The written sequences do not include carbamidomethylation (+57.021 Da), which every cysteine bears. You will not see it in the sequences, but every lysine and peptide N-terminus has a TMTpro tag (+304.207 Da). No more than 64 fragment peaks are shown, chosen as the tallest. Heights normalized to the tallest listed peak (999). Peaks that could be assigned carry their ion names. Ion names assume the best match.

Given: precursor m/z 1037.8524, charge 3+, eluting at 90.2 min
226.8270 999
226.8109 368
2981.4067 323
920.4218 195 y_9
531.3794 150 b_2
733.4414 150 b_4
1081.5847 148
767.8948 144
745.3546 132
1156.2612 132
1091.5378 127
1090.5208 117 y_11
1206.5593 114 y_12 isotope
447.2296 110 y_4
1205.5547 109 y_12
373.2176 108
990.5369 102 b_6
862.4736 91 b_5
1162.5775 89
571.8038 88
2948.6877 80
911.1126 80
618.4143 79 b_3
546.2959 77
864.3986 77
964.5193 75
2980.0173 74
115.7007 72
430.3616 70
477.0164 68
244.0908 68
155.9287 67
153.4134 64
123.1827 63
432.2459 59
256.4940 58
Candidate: LISDEQTSENLTSAIDGLGGMLDSANR [90%]
Elemental formula: C122[13C]7H216N34[15N]2O50S; Calculated monoisotopic mass: 3110.5362 Da; Intensity explained: 25%; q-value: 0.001; Observed mass: 3110.535 Da; Order not shown by the fragments: L1-I2, T7-I15, G17-L18, G19-D23, S24-R27

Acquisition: The biological source of the sample is Bdellovibrio bacteriovorus HD100. Recorded for this sample: strain: HD100 and K-12 MG1655; material: cell pellet; genotype: wild type; medium: Ca/HEPES buffer. The peptides come from proteins digested with trypsin. Spectrometer: Orbitrap Fusion Lumos.